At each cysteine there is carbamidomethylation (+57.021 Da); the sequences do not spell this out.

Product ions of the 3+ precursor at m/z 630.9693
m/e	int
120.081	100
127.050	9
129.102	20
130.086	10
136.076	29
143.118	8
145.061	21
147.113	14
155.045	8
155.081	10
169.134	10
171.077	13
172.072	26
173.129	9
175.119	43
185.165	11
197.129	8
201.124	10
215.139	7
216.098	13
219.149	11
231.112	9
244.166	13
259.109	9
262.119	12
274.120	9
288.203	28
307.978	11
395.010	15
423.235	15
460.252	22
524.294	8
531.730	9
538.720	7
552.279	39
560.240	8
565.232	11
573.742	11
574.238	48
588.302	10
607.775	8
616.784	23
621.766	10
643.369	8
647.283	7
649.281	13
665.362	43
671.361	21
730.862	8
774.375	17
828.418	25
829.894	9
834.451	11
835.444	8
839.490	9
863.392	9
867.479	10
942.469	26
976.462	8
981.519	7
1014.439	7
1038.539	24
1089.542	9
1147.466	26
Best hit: SGAQSGPMHGFGFGLPTSR - secure, 99%
Mods: none
Molecular formula: C82H123N25O25S
Calculated monoisotopic mass: 1889.8843 Da
Error: +1.0 ppm
Explained intensity: 30%
Bond coverage: 10 of 18
Precursor neutral mass: 1889.886 Da
Residues whose order the peaks leave open: S1-G2, G6-M8, G12-L15, P16-S18
Annotated peaks:
- imm F, 120.081
- b2-H2O, 127.050
- b2, 145.061
- y1, 175.119
- b3, 216.098
- GFG internal, 262.119
- y4, 460.252
- y11 2+, 588.302
- y14 2+, 730.862
- y15 2+, 774.375
- y16-NH3 2+, 829.894
- y8, 834.451
- y9, 981.519
- y10, 1038.539

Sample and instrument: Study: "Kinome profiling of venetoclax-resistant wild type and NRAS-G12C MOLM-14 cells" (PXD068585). In terms of species, the sample is from Homo sapiens. Sample details: strain: MOLM-14; material: cells; genotype: NRAS G12C; extract: multiplexed kinase inhibitor bead enrichment. The digest was prepared with trypsin. The mass spectrometer used was Q Exactive HF, with HCD as the fragmentation method.